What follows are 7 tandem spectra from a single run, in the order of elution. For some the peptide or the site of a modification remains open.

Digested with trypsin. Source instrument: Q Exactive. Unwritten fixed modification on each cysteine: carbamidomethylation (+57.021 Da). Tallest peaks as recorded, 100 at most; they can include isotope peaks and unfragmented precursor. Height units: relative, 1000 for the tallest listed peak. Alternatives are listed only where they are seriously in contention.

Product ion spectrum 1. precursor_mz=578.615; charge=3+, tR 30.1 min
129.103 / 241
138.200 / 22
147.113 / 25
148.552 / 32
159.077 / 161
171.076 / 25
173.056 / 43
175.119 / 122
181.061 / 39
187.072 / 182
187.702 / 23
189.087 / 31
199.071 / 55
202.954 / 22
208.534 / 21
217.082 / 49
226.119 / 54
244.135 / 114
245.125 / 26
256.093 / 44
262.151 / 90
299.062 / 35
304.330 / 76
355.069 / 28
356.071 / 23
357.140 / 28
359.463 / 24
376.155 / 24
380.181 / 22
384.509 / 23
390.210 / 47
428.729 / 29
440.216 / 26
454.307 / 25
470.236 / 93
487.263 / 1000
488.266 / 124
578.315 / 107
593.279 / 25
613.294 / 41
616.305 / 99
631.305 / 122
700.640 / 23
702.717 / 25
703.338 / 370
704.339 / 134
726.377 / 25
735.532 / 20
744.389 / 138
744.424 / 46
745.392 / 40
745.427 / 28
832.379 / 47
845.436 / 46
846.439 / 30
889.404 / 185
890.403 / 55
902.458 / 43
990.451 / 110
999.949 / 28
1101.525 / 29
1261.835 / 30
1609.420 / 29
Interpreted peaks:
159.077	internal TG
175.119	y1
187.072	internal GE
189.087	internal ES-CO
199.071	internal ES-H2O
217.082	internal ES
226.119	internal PQ
244.135	y4++
245.125	y2-NH3
262.151	y2
390.210	y3
440.216	b4-NH3
470.236	y4-NH3
487.263	y4
488.266	y4 isotope
613.294	b6-H2O
616.305	y5
631.305	b6
703.338	y6
704.339	y6 isotope
726.377	b7-H2O
744.389	b7
745.392	b7 isotope
832.379	y7
845.436	b8
846.439	b8 isotope
889.404	y8
890.403	y8 isotope
902.458	b9
990.451	y9
Proposed sequence: KVDNSSLTGESEPQSR, probability 99%
Mods: none
Neutral mass: 1732.823 Da
Specificity: one end was not made by the enzyme
Order not shown by the fragments: K1-S6

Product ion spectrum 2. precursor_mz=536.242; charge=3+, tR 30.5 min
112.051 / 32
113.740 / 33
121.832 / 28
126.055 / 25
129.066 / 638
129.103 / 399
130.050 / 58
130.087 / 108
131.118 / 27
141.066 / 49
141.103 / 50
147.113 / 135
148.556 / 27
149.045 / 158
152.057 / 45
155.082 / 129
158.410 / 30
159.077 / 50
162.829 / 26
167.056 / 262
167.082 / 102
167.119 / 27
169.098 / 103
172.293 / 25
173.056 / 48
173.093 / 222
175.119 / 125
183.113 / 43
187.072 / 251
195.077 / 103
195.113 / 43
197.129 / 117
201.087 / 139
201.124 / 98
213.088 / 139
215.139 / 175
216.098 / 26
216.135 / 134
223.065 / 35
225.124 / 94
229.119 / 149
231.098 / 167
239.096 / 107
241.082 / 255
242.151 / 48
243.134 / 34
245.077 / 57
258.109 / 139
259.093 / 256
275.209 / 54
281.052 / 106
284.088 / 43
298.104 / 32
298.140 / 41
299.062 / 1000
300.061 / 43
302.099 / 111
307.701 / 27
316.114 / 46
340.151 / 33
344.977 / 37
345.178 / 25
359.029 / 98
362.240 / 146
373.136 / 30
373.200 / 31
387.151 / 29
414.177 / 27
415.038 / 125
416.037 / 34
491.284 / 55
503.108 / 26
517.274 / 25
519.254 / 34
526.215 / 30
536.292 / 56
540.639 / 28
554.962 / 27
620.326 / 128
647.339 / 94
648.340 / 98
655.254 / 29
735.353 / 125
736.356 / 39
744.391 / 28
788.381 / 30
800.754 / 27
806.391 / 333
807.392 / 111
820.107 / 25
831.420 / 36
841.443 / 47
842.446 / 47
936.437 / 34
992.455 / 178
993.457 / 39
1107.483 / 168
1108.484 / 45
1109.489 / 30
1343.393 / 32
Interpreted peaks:
129.066	b2
129.103	y1-H2O
130.087	y1-NH3
147.113	y1
258.109	b3
275.209	y2
284.088	internal DGE-H2O
298.104	internal EAD-H2O
302.099	internal DGE
316.114	internal EAD
345.178	internal ESK
362.240	y3
373.136	internal DGEA
387.151	b4
491.284	y4
620.326	y5
735.353	y6
736.356	y6 isotope
788.381	y7-H2O
806.391	y7
807.392	y7 isotope
992.455	y9
993.457	y9 isotope
1107.483	y10
1108.484	y10 isotope
1109.489	y10 2nd isotope
Proposed sequence: GAEELDGEADEESKK, probability 99%
Mods: none
Neutral mass: 1605.704 Da
Specificity: one end was not made by the enzyme
Order not shown by the fragments: G1-A2, G7-E8

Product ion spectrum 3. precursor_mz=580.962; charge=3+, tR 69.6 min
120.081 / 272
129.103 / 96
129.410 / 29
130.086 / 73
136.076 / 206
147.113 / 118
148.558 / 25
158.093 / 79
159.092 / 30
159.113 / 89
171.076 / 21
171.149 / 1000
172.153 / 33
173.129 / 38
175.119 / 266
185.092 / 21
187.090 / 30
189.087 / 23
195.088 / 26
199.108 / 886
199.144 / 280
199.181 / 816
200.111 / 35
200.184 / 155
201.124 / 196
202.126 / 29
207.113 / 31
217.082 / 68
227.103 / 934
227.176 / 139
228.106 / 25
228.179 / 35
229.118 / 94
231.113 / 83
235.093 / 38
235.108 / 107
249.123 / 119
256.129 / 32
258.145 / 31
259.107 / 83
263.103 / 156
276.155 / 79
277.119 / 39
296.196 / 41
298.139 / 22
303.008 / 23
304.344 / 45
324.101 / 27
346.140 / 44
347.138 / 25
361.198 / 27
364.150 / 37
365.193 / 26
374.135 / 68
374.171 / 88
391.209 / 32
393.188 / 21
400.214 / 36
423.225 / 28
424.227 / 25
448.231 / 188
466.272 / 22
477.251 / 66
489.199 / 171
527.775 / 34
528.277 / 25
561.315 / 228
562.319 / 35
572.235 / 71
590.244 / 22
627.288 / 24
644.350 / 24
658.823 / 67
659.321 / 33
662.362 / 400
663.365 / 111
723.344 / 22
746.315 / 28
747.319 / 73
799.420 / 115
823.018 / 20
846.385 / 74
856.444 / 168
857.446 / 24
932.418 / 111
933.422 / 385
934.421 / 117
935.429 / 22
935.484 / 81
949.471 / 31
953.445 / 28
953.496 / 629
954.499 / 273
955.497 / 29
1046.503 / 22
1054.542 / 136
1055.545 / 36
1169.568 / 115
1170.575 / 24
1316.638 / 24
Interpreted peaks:
120.081	Imm-F
158.093	y1-NH3
159.092	Imm-W
171.149	a2
172.153	a2 isotope
175.119	y1
199.144	b2
256.129	internal TPG
296.196	b3
346.140	internal FDT-H2O
361.198	y2
364.150	internal FDT
374.171	internal PEF
391.209	y6-H2O++
393.188	internal TPGH
400.214	y6++
448.231	y3
477.251	y8++
489.199	internal PEFD
527.775	y9++
528.277	y9++ isotope
561.315	y4
562.319	y4 isotope
590.244	internal PEFDT
644.350	y5-H2O
658.823	y11++
659.321	y11++ isotope
662.362	y5
663.365	y5 isotope
723.344	y12++
799.420	y6
856.444	y7
857.446	y7 isotope
935.484	y8-H2O
953.496	y8
954.499	y8 isotope
955.497	y8 2nd isotope
1054.542	y9
1055.545	y9 isotope
1169.568	y10
1170.575	y10 isotope
1316.638	y11
Proposed sequence: VVPEFDTPGHTLSWR, probability 75%; else anything else, probability 25%
Neutral mass: 1739.864 Da

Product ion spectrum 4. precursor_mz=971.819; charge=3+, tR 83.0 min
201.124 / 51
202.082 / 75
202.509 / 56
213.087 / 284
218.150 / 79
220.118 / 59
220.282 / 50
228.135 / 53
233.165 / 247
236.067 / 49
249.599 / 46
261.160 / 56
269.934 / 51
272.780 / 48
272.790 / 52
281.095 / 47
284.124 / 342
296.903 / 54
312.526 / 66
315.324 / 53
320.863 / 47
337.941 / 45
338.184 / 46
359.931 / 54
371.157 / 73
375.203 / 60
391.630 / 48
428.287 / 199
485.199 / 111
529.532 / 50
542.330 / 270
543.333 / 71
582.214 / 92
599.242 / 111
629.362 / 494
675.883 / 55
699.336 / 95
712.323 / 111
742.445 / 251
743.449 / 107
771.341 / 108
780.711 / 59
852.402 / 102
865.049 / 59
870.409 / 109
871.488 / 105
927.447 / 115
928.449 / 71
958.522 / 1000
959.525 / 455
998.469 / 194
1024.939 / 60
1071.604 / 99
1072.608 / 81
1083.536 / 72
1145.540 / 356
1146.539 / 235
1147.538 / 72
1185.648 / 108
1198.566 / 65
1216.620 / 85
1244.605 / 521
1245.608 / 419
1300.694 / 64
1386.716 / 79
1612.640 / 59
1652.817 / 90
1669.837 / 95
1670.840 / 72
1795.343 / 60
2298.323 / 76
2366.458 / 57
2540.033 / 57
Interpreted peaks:
201.124	y2-NH3
202.082	internal SN
213.087	internal PD
218.150	y2
228.135	internal LN
233.165	a2
261.160	b2
284.124	internal PDA
371.157	internal PDAS
375.203	b3
428.287	y4
485.199	internal PDASN
542.330	y6
543.333	y6 isotope
599.242	internal PDASNN
629.362	y7
742.445	y8
743.449	y8 isotope
771.341	b7
852.402	b8-H2O
870.409	b8
871.488	y9
958.522	y10
959.525	y10 isotope
998.469	b9
1071.604	y11
1072.608	y11 isotope
1145.540	b10
1146.539	b10 isotope
1147.538	b10 2nd isotope
1185.648	y12
1244.605	b11
1245.608	b11 isotope
1386.716	y14
1652.817	y17-NH3
1669.837	y17
1670.840	y17 isotope
Proposed sequence: FLNN[Deamidated]GHSVQFVPDASNNLSELSGGPLAK, probability 90%
Mods: deamidation on N4
Neutral mass: 2912.435 Da
Order not shown by the fragments: F1-L2, N4-S7, P12-A14, S15-N16, P25-L26, A27-K28

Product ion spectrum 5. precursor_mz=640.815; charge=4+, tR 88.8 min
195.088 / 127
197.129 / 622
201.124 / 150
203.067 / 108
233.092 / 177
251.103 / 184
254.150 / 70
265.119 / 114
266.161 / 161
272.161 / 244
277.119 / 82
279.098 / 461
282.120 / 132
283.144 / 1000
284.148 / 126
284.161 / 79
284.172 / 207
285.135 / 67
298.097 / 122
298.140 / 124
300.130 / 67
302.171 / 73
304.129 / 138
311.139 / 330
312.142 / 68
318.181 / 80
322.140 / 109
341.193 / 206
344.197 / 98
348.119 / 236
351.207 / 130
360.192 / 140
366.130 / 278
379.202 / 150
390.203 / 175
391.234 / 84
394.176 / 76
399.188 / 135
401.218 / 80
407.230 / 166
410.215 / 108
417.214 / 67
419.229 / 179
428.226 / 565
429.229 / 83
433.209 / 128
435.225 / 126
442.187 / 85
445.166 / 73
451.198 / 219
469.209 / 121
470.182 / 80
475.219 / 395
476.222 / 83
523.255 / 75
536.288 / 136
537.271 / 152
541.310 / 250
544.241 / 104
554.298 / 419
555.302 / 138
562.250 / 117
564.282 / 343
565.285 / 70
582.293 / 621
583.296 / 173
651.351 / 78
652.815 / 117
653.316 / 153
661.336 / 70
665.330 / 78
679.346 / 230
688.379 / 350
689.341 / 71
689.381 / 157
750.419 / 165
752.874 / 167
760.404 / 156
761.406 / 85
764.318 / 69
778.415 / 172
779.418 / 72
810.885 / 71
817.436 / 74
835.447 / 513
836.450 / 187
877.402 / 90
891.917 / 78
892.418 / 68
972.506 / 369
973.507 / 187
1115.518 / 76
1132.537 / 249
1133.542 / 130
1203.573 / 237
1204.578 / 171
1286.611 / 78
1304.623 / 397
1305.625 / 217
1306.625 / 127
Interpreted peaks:
254.150	internal TGL-H2O
266.161	y2-H2O
272.161	internal TGL
282.120	internal SGH
284.161	internal SIT-H2O
284.172	y2
302.171	internal SIT
341.193	y3
348.119	internal YDS-H2O
360.192	internal PVY
366.130	internal YDS
410.215	y4-H2O
428.226	y4
429.229	y4 isotope
445.166	internal CHF
470.182	internal TACH
475.219	internal PVYD
476.222	internal PVYD isotope
541.310	y5
562.250	internal PVYDS
652.815	y11++
653.316	y11++ isotope
688.379	y6
689.381	y6 isotope
752.874	y13++
817.436	y7-H2O
835.447	y7
836.450	y7 isotope
891.917	y15++
892.418	y15++ isotope
972.506	y8
973.507	y8 isotope
1115.518	y9-NH3
1132.537	y9
1133.542	y9 isotope
1203.573	y10
1204.578	y10 isotope
1286.611	y11-H2O
1304.623	y11
1305.625	y11 isotope
1306.625	y11 2nd isotope
Proposed sequence: [Delta:H(2)C(2)]-FHTGLPVYDSITACHFFISGHK, probability 50%; else anything else, probability 50%
Neutral mass: 2559.231 Da

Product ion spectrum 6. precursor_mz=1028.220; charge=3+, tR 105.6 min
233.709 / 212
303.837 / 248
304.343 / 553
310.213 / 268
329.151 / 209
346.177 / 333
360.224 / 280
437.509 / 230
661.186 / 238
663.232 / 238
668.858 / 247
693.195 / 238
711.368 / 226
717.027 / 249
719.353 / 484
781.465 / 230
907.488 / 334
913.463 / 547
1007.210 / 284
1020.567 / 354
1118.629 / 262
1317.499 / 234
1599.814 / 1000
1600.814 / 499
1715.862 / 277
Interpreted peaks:
310.213	internal IPV
360.224	y3
711.368	b7
719.353	y6
907.488	b9
1020.567	b10
1599.814	y15
1600.814	y15 isotope
Proposed sequence: VAENSPIPVILYSVPANTGIDLVAQCVNK selected as M+1, probability 60%; else anything else, probability 40%
Neutral mass: 3081.638 Da (M+1 peak)

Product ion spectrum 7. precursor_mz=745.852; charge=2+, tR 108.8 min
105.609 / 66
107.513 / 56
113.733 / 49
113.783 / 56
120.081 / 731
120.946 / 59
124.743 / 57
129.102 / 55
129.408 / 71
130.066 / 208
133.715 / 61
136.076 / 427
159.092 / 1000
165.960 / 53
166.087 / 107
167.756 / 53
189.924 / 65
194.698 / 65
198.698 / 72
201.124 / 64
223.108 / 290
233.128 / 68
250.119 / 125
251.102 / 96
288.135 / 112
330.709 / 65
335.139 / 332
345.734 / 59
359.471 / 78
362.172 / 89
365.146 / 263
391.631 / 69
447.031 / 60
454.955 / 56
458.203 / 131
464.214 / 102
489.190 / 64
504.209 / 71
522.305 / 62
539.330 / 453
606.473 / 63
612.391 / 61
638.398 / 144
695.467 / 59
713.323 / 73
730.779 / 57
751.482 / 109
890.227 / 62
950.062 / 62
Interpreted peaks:
120.081	Imm-F
136.076	Imm-Y
159.092	Imm-W
166.087	y1
201.124	internal SI
223.108	a2
251.102	b2
288.135	internal TW
362.172	internal PYT
365.146	b3
464.214	b4
713.323	y5
Proposed sequence: SYNVSINPYTWF, probability 60%; else anything else, probability 40%
Neutral mass: 1489.689 Da